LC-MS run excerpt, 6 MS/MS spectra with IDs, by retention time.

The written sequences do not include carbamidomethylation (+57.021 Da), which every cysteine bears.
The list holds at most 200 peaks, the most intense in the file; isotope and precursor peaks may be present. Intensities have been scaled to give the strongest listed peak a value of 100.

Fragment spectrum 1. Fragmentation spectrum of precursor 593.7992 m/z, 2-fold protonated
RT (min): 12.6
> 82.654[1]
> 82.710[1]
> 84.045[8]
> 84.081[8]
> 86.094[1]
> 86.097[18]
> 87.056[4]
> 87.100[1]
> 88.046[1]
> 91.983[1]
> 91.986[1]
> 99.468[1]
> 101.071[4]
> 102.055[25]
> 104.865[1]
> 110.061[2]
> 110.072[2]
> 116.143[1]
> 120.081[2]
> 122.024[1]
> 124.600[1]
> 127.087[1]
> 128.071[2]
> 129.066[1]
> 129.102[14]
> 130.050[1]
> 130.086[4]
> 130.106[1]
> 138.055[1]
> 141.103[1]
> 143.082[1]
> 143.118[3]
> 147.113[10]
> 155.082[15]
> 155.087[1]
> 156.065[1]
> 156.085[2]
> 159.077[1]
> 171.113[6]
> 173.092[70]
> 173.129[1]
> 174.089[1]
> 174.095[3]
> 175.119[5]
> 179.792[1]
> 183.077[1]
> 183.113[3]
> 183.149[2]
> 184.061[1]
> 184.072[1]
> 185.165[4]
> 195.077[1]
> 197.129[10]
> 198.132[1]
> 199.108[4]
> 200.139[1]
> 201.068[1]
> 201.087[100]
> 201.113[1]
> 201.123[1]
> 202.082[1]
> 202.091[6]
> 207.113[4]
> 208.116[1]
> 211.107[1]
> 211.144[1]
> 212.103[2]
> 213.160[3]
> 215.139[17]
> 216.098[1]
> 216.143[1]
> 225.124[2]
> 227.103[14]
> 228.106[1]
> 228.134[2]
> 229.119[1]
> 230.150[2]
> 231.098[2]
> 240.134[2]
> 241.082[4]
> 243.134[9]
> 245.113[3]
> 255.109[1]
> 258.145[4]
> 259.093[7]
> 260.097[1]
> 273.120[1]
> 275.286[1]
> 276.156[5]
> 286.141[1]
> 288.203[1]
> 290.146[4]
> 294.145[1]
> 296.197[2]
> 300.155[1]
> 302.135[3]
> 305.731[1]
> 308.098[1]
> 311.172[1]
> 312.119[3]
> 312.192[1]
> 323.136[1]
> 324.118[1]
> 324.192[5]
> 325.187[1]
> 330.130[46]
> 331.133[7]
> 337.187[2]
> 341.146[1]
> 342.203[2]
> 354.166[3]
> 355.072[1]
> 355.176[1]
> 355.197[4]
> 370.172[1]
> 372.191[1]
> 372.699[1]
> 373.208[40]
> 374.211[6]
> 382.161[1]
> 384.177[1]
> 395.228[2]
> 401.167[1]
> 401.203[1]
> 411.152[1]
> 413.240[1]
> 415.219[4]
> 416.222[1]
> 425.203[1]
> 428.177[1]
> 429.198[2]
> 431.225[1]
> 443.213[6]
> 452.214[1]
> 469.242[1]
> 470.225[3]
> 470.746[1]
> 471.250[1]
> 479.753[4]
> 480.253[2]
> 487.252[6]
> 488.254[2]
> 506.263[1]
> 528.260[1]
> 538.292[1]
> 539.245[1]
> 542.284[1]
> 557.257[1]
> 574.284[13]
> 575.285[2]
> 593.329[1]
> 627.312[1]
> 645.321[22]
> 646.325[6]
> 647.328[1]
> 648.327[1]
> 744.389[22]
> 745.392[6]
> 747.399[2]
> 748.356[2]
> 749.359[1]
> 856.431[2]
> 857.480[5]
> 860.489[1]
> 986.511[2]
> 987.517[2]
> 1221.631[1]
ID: AEEIVASNPEK (good)
Mods: none | Calculated mass: 1185.5877 Da | Error: -3.3 ppm | Backbone bonds with an ion: 9 of 10 | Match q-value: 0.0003 | Protein match: Cysteine synthase (cysK, A0A191W2I1) | Protein's organism: Vibrio anguillarum | Neutral mass: 1185.584 Da | Residues the ladder does not order: A1-E2
Peak identities: immonium E-H2O 84.045, immonium K-NH3 84.081, immonium L/I 86.097, immonium N 87.056, immonium L/I M+1 87.100, immonium E 102.055, y1-H2O 129.102, y1-NH3 130.086, y1-H2O M+1 130.106, internal VA-CO 143.118, y1 147.113, internal AS 159.077, internal VA 171.113, a2 173.092, internal SN-CO 174.089, a2 M+1 174.095, b2-H2O 183.077, internal SN-H2O 184.072, internal IV-CO 185.165, internal PE-CO 199.108, b2 201.087, internal SN 202.082, internal NP 212.103, internal IV 213.160, internal EI-CO 215.139, internal EI-CO M+1 216.143, internal EI-H2O 225.124, internal PE 227.103, internal PE M+1 228.106, internal EE-CO 231.098, internal EE-H2O 241.082, internal EI 243.134, internal ASN-H2O 255.109, y2-H2O 258.145, internal EE 259.093, internal EE M+1 260.097, internal ASN 273.120, y2 276.156, a3 302.135, b3-H2O 312.119, internal NPE-H2O 323.136, internal EIV-H2O 324.192, b3 330.130, b3 M+1 331.133, internal NPE 341.146, internal EIV 342.203, y3-H2O 355.197, internal ASNP 370.172, internal VASN 372.191, y7^2 372.699, y3 373.208, y3 M+1 374.211, internal EIVA 413.240, a4 415.219, a4 M+1 416.222, b4-H2O 425.203, internal SNPE 428.177, b4 443.213, y4-H2O 469.242, y4-NH3 470.225, y4 487.252, y4 M+1 488.254, b5 542.284, y5-NH3 557.257, y5 574.284, y5 M+1 575.285, y6-H2O 627.312, y6 645.321, y6 M+1 646.325, y6 M+2 647.328, y7 744.389, y7 M+1 745.392, y8 857.480, y9 986.511, y9 M+1 987.517

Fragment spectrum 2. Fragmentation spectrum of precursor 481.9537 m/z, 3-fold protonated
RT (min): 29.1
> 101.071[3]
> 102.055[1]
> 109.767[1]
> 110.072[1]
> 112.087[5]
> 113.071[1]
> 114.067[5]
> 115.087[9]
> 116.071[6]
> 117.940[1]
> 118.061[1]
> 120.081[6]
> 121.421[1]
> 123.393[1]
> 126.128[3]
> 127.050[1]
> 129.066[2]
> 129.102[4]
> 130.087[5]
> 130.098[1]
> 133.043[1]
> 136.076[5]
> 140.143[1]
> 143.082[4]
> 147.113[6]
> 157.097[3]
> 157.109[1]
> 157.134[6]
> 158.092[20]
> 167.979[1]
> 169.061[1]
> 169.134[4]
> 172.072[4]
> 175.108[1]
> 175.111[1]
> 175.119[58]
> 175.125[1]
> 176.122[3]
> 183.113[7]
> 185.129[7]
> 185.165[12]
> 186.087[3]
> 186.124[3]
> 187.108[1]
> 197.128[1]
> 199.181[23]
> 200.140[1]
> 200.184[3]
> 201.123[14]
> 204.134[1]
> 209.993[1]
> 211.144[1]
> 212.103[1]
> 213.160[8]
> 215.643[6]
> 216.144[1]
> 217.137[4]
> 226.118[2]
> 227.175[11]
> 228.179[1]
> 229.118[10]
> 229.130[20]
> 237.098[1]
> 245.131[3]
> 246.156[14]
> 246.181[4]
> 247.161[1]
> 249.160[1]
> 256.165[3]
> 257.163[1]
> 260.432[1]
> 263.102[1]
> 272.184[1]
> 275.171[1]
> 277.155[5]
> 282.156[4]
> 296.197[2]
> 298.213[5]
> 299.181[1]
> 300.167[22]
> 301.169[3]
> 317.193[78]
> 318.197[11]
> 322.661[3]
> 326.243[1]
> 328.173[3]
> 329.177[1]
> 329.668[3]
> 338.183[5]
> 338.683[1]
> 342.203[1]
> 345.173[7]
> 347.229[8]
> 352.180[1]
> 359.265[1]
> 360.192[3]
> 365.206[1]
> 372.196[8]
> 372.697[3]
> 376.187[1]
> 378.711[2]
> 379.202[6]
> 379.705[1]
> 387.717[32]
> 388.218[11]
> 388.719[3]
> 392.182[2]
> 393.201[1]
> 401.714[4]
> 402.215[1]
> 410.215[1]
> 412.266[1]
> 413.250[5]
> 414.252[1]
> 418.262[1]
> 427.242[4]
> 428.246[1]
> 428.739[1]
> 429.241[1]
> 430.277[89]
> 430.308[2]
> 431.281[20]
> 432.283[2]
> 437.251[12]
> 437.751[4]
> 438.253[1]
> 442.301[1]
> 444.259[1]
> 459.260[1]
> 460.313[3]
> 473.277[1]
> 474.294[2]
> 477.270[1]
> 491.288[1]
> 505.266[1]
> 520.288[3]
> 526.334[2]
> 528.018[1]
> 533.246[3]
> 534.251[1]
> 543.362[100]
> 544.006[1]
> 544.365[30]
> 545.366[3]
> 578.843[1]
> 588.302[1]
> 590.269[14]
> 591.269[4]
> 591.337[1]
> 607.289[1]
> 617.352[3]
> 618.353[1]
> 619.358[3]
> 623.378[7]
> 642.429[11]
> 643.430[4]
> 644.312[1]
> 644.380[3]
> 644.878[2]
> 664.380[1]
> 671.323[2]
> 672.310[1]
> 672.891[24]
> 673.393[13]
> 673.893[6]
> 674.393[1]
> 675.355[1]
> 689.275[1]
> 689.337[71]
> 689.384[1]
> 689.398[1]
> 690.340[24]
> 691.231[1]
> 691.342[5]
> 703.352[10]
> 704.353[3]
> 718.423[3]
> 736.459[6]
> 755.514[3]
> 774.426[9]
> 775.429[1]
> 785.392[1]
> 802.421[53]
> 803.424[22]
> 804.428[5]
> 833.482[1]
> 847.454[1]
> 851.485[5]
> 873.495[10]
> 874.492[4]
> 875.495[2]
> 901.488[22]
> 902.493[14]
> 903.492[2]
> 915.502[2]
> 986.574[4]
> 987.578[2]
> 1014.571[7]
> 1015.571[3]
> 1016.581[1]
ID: VGNRFDLVLIAAR (firm)
Mods: none | Calculated mass: 1442.8358 Da | Error: +2.4 ppm | Backbone bonds with an ion: 10 of 12 | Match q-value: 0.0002 | Protein match: DNA-directed RNA polymerase subunit omega (rpoZ, A0A191W0X5) | Protein's organism: Vibrio anguillarum | Neutral mass: 1442.839 Da | Residues the ladder does not order: N3-R4, F5-D6
Peak identities: immonium R-NH3 112.087, internal AA-CO 115.087, immonium F 120.081, a2 129.102, internal AA 143.082, b2 157.097, y1-H2O 157.109, internal IA-CO 157.134, y1-NH3 158.092, internal GN 172.072, y1 175.119, y1 M+1 176.122, internal IA 185.129, internal LV-CO 185.165, internal LI-CO 199.181, internal LI-CO M+1 200.184, internal DL-CO 201.123, internal LV 213.160, y4^2 215.643, y4^2 M+1 216.144, internal LI 227.175, internal LI M+1 228.179, internal DL 229.118, y2-NH3 229.130, y2 246.156, y2 M+1 247.161, internal IAA 256.165, internal FD 263.102, y5^2 272.184, internal LIA 298.213, y3-H2O 299.181, y3-NH3 300.167, y3-NH3 M+1 301.169, y3 317.193, y3 M+1 318.197, internal LVL 326.243, internal GNR 328.173, internal GNR M+1 329.177, b6^2 345.173, internal FDL 376.187, b7-NH3^2 393.201, b7^2 401.714, b7^2 M+1 402.215, b4-NH3 410.215, y4-H2O 412.266, y4-NH3 413.250, y4-NH3 M+1 414.252, b4 427.242, b4 M+1 428.246, y4 430.277, y4 M+1 431.281, y4 M+2 432.283, y5-NH3 526.334, internal NRFD 533.246, internal NRFD M+1 534.251, y5 543.362, y5 M+1 544.365, y5 M+2 545.366, y10-NH3^2 578.843, b11-NH3^2 591.337, y6 642.429, y6 M+1 643.430, y11^2 644.380, y11^2 M+1 644.878, y12-NH3^2 664.380, b6-H2O 671.323, b6-NH3 672.310, y12^2 672.891, y12^2 M+1 673.393, y12^2 M+2 673.893, y12^2 M+3 674.393, b6 689.337, b6 M+1 690.340, b6 M+2 691.342, y7 755.514, a7 774.426, a7 M+1 775.429, b7-NH3 785.392, b7 802.421, b7 M+1 803.424, b7 M+2 804.428, a8 873.495, a8 M+1 874.492, a8 M+2 875.495, b8 901.488, b8 M+1 902.493, b8 M+2 903.492, a9 986.574, a9 M+1 987.578, b9 1014.571, b9 M+1 1015.571, b9 M+2 1016.581

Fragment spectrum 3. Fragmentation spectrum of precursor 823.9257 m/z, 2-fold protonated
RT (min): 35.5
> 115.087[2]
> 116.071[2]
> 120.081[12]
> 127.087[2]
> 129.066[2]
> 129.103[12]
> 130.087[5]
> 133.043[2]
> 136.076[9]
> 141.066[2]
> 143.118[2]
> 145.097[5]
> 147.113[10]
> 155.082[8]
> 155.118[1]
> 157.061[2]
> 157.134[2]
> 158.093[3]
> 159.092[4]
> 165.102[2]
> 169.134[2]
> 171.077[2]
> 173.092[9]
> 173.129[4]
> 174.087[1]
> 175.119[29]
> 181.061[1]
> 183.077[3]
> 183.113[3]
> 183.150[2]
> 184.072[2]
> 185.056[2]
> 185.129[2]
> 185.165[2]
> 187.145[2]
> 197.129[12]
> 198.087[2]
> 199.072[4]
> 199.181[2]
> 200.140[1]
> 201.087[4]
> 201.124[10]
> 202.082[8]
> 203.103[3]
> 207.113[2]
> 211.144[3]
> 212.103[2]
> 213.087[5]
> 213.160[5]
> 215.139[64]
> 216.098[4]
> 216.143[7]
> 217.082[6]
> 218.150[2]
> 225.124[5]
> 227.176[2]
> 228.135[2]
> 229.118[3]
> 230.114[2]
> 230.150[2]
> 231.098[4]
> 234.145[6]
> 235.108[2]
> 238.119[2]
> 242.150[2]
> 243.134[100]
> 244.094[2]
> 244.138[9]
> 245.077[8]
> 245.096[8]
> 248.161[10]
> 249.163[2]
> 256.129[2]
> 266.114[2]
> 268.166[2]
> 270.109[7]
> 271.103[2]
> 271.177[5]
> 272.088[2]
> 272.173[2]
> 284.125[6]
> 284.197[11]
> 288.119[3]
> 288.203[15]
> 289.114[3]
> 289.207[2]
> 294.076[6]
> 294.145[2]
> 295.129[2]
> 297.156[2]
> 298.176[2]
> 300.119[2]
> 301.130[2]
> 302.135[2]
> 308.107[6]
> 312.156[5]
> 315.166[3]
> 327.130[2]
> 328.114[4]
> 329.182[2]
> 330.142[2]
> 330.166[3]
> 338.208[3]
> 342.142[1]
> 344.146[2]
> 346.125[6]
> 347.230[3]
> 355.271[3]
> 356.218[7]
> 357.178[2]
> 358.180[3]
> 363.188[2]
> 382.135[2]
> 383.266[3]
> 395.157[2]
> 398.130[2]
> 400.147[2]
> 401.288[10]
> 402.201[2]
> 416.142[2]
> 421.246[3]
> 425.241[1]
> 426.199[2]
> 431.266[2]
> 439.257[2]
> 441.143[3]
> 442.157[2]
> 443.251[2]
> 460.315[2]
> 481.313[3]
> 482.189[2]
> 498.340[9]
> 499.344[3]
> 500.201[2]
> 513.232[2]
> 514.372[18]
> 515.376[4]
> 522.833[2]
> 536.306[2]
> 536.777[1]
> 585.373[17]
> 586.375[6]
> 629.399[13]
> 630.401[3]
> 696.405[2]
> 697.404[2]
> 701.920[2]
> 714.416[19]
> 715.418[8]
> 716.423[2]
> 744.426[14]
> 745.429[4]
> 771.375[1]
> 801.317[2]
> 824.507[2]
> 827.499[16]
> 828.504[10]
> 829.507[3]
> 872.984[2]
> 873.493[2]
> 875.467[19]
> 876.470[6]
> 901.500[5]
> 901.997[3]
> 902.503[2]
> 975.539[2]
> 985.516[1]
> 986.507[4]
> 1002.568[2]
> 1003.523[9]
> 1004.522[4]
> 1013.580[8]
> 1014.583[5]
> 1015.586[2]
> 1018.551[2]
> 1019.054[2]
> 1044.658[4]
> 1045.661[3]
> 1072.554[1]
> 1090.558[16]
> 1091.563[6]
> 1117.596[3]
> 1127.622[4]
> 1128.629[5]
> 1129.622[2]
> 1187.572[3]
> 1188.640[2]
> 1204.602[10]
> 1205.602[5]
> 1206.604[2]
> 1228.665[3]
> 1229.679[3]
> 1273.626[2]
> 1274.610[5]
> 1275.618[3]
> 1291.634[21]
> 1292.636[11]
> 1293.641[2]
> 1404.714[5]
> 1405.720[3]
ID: IEISNSQMDDLIIR (firm)
Mods: none | Calculated mass: 1645.8345 Da | Error: +1.4 ppm | Backbone bonds with an ion: 12 of 13 | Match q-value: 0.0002 | Protein match: Glutamate--tRNA ligase (gltX, A0ABR9Z1S9) | Protein's organism: Vibrio anguillarum | Neutral mass: 1645.837 Da | Residues the ladder does not order: I1-E2
Peak identities: y1-NH3 158.093, internal IS-CO 173.129, internal SN-CO 174.087, y1 175.119, internal IS-H2O 183.113, internal SN-H2O 184.072, internal SQ-H2O 198.087, internal LI-CO 199.181, internal IS 201.124, internal SN 202.082, a2 215.139, internal SQ 216.098, a2 M+1 216.143, b2-H2O 225.124, internal LI 227.176, internal DL 229.118, b2 243.134, b2 M+1 244.138, internal SNS-H2O 271.103, y2-NH3 271.177, y2 288.203, internal SNS 289.114, y2 M+1 289.207, internal ISN-H2O 297.156, internal EIS-H2O 312.156, internal ISN 315.166, internal NSQ 330.142, internal EIS 330.166, b3-H2O 338.208, internal DDL 344.146, b3 356.218, y3 401.288, internal ISNS 402.201, b4-H2O 425.241, b4 443.251, y4 514.372, y4 M+1 515.376, y9-H2O^2 536.777, y5 629.399, y5 M+1 630.401, y6 744.426, y6 M+1 745.429, y7 875.467, y7 M+1 876.470, y8-H2O 985.516, y8-NH3 986.507, y8 1003.523, y8 M+1 1004.522, y9-H2O 1072.554, y9 1090.558, y9 M+1 1091.563, y10-NH3 1187.572, y10 1204.602, y10 M+1 1205.602, y10 M+2 1206.604, y11-H2O 1273.626, y11-NH3 1274.610, y11-NH3 M+1 1275.618, y11 1291.634, y11 M+1 1292.636, y11 M+2 1293.641, y12 1404.714, y12 M+1 1405.720

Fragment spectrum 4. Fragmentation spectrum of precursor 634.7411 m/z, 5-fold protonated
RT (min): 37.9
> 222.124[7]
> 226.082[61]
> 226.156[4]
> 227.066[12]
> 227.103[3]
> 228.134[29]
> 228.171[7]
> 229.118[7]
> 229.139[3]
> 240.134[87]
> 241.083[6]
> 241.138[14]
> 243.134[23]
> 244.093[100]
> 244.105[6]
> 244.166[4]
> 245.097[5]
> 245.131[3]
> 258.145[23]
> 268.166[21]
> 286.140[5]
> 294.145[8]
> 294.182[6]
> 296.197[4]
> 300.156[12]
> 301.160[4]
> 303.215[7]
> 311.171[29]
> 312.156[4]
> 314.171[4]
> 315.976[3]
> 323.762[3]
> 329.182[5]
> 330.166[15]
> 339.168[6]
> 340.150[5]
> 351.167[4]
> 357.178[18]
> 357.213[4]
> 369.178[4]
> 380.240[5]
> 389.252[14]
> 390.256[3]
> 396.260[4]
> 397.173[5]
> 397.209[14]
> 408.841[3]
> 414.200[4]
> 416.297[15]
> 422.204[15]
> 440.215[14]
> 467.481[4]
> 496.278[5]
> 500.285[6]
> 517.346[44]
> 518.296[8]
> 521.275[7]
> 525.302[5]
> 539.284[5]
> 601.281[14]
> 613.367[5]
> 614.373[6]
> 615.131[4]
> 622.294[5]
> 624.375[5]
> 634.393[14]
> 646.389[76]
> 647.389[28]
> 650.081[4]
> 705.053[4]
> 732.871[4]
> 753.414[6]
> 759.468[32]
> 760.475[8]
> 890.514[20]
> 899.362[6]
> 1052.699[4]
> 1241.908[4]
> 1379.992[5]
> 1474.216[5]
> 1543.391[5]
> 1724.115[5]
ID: GLENITVEKPAVEVKEEDVAEMLETLRK (good)
Mods: none | Calculated mass: 3168.6588 Da | Error: +3.3 ppm | Backbone bonds with an ion: 8 of 27 | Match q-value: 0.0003 | Protein match: Trigger factor (tig, A0A191W2Z4) | Protein's organism: Vibrio anguillarum | Neutral mass: 3168.669 Da | Residues the ladder does not order: G1-E3, I5-E21, R27-K28
Peak identities: internal PAV 268.166, internal DVA 286.140, b3 300.156, b3 M+1 301.160, y2 303.215, internal NIT-H2O 311.171, internal TVE-H2O 312.156, internal NIT 329.182, internal TVE 330.166, internal LEN-H2O 339.168, internal LEN 357.178, internal VEK 357.213, y6^2 380.240, internal KPAV 396.260, b4-NH3 397.173, internal PAVE 397.209, b4 414.200, y3 416.297, internal PAVEV 496.278, internal ETLR 500.285, y4 517.346, internal PAVEVK 624.375, y5 646.389, y5 M+1 647.389, y6 759.468, y6 M+1 760.475, y7 890.514

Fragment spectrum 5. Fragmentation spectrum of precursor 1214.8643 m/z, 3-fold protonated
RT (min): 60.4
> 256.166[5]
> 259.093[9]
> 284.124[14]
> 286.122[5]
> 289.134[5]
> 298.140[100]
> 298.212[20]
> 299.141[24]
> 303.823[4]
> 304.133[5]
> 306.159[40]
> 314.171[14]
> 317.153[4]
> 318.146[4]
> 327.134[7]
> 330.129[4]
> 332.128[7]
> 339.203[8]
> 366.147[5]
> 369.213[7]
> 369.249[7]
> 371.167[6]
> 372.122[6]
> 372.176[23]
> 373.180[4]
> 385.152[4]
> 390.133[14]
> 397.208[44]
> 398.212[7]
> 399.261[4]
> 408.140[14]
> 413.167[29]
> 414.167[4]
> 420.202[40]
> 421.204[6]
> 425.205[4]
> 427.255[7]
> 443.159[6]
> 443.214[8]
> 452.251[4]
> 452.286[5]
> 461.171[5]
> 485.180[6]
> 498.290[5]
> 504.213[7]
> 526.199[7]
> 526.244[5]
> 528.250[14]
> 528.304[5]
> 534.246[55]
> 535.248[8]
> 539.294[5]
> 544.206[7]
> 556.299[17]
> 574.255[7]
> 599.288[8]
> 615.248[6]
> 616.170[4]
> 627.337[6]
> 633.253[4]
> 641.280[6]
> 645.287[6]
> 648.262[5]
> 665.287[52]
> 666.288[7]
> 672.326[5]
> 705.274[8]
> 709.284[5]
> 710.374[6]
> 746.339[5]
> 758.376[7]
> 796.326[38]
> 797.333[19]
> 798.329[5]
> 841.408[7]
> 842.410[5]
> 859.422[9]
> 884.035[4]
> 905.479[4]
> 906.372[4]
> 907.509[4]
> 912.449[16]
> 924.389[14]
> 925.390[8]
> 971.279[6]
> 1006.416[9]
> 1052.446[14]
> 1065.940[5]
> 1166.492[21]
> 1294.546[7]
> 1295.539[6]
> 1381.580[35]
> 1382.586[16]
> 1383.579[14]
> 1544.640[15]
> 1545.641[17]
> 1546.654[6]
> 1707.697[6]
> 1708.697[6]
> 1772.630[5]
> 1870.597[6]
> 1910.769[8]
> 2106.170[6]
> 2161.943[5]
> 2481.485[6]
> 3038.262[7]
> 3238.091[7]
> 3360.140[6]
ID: ALIEEMATAYEDPAEVMAYYSQNQQMMNNMR (firm)
Mods: none | Calculated mass: 3641.5605 Da | Error: +2.9 ppm | Backbone bonds with an ion: 17 of 30 | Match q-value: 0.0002 | Protein match: Trigger factor (tig, A0A191W2Z4) | Protein's organism: Vibrio anguillarum | Neutral mass: 3641.571 Da | Residues the ladder does not order: A1-I3, M6-A7, A9-A18, M30-R31
Peak identities: internal EE 259.093, internal DPA 284.124, internal MAT-H2O 286.122, y2-NH3 289.134, internal PAE 298.140, b3 298.212, internal YY-CO 299.141, internal MAT 304.133, y2 306.159, internal YY 327.134, internal EMA 332.128, internal MAY 366.147, internal QNQ 371.167, internal EEM-H2O 372.122, internal IEE 372.176, internal IEE M+1 373.180, internal EEM 390.133, internal PAEV 397.208, internal PAEV M+1 398.212, a4 399.261, internal YED 408.140, internal EDPA 413.167, internal YYS 414.167, y3 420.202, y3 M+1 421.204, b4 427.255, internal EEMA 461.171, internal PAEVM 528.250, a5 528.304, y4 534.246, y4 M+1 535.248, b5 556.299, internal PAEVMA 599.288, y5-NH3 648.262, y5 665.287, y5 M+1 666.288, b7 758.376, y6 796.326, y6 M+1 797.333, b8-H2O 841.408, b8-H2O M+1 842.410, b8 859.422, b9-H2O 912.449, y7 924.389, y7 M+1 925.390, y8 1052.446, y9 1166.492, y10 1294.546, y10 M+1 1295.539, y11 1381.580, y11 M+1 1382.586, y11 M+2 1383.579, y12 1544.640, y12 M+1 1545.641, y12 M+2 1546.654, y13 1707.697, y13 M+1 1708.697

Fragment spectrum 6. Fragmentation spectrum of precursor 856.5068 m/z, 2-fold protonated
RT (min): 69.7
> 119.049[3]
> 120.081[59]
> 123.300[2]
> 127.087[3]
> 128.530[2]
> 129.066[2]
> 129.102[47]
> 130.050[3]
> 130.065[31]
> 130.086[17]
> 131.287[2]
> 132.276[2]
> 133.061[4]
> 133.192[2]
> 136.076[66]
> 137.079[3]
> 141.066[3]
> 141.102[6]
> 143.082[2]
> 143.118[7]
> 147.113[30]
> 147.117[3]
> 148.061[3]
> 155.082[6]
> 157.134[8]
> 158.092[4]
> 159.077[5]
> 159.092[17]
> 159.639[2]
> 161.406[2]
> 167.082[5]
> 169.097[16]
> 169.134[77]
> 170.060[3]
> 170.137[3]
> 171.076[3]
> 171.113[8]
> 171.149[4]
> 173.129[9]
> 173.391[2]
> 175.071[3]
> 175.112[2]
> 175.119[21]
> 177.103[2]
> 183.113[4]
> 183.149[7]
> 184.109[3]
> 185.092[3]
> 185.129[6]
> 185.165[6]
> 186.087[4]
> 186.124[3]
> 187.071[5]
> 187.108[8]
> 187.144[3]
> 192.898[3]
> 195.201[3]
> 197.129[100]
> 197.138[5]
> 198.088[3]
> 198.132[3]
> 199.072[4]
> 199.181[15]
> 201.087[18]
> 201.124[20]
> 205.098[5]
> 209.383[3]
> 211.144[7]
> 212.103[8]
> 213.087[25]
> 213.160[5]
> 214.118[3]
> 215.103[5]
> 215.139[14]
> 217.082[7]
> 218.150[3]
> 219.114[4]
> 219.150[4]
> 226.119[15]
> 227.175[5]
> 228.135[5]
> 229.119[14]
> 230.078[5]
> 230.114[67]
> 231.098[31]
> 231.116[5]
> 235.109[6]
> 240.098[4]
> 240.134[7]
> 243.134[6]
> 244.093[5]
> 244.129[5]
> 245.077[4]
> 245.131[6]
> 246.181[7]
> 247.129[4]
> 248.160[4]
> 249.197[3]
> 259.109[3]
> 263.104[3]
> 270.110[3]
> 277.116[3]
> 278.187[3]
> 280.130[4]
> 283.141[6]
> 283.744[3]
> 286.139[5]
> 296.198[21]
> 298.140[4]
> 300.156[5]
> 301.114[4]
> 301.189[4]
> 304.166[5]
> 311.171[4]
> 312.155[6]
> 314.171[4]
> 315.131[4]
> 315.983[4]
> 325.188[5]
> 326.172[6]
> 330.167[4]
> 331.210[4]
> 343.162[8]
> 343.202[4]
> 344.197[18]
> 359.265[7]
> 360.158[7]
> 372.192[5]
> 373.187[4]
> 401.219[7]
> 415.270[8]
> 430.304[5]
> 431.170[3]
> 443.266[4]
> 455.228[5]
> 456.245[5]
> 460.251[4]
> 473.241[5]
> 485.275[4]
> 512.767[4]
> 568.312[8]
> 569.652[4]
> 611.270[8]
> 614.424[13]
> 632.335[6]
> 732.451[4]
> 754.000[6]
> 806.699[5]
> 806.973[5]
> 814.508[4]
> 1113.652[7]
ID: VPVFGVDALAEALALVK (firm)
Mods: none | Calculated mass: 1710.9920 Da | Error: +4.1 ppm | Backbone bonds with an ion: 11 of 16 | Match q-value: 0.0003 | Protein match: Autoinducer 2-binding periplasmic protein LuxP (mglB, A0A191W3L0) | Protein's organism: Vibrio anguillarum | Neutral mass: 1710.999 Da | Residues the ladder does not order: G5-V6, D7-L9, A10-E11, A12-L13
Peak identities: immonium F 120.081, y1-H2O 129.102, y1-NH3 130.086, y1 147.113, a2 169.134, a2 M+1 170.137, b2 197.129, b2 M+1 198.132, y2 246.181, b3-H2O 278.187, internal VDA 286.139, b3 296.198, internal DAL 300.156, internal VFG 304.166, internal LAE 314.171, internal GVDA 343.162, internal PVF 344.197, y3 359.265, internal PVFG 401.219, a4 415.270, y4 430.304, b4 443.266, y6 614.424, y16^2 806.973, y8 814.508, y11 1113.652

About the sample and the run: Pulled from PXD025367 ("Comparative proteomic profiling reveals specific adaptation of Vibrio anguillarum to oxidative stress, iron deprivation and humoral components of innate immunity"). The biological material was derived from Vibrio anguillarum. The study examines how the fish pathogen Vibrio anguillarum adapts its proteome to conditions mimicking vibriosis: growth phase, oxidative stress, iron limitation and exposure to salmon serum (complement). Cell pellets and secretomes were profiled by label-free proteomics. Peptides were produced with trypsin as the protease. Instrument: Q Exactive, HCD.